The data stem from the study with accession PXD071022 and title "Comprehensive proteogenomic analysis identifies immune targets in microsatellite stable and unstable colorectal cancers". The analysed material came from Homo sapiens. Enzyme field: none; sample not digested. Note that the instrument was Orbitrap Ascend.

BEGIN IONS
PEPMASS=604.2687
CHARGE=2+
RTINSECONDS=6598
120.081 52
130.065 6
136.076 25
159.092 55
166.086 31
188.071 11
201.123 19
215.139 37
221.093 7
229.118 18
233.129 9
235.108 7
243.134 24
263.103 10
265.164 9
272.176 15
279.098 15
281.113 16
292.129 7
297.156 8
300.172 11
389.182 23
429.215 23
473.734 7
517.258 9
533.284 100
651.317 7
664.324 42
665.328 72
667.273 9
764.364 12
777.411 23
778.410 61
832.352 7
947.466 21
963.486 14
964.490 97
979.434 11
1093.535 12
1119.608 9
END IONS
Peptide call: VEFPYQYDF
How sure: 0.99
Mods: none | Theoretical neutral mass: 1206.5233 Da | Precursor mass error: -0.4 ppm | Share of listed intensity explained: 23% | Protein: Bridge-like lipid transfer protein family member 2 (BLTP2, Q14667) | Taxon: Homo sapiens | Measured neutral mass: 1206.523 Da
Peaks accounted for:
imm(F)	120.081
y1	166.086
imm(Y)	136.076
internal-PYQ	389.182
a2	201.123
b2	229.118
y2	281.113
b6	764.364
y2-H2O	263.103
internal-PYQYD	667.273
y6	832.352
Probable co-eluting peptide: LEWLMPNRF/2 at m/z 603.31, with b2 243.134, b3 429.215, y4 533.284, y5 664.324, y6 777.411, y7 963.486